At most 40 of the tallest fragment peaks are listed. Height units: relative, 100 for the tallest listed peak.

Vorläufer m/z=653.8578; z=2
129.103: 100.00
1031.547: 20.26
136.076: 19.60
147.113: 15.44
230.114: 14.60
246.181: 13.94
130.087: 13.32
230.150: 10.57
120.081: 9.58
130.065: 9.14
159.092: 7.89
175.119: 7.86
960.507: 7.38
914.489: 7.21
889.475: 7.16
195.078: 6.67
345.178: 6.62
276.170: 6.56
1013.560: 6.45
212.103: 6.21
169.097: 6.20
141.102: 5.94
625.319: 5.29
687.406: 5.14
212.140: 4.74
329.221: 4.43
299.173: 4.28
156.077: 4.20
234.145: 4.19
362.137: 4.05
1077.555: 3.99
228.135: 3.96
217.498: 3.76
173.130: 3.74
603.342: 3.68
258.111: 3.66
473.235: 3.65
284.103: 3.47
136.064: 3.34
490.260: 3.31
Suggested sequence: TKVDM(+15.99)LLQQSK (almost certain, 99%)
PTMs: oxidation on M5
Chemical formula: C55H99N15O19S
Precursor mass error: +3.7 ppm
Share of listed intensity explained: 49%
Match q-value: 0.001
Observed mass: 1305.701 Da
Cleavage: one end was not made by the enzyme
Residues whose order the peaks leave open: T1-K2, D4-L6
Interpreted peaks: y1-H2O 129.10, y1-NH3 130.09, y1 147.11, b2-H2O 212.14, b2 230.15, y2 234.15, b3 329.22, y3-NH3 345.18, y4-NH3 473.24, y4 490.26, y5 603.34, y8-CH4SO 914.49, y9-CH4SO 1013.56, y9 1077.56

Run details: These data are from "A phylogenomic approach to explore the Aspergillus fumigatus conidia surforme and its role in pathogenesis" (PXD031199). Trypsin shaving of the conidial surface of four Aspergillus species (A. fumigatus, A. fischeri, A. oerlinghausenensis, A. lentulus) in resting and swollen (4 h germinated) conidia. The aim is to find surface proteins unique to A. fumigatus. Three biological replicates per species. Sample details: material: conidial surface peptides (trypsin shaving); medium: potato dextrose agar. Cleavage enzyme: trypsin. Spectra from Q Exactive HF.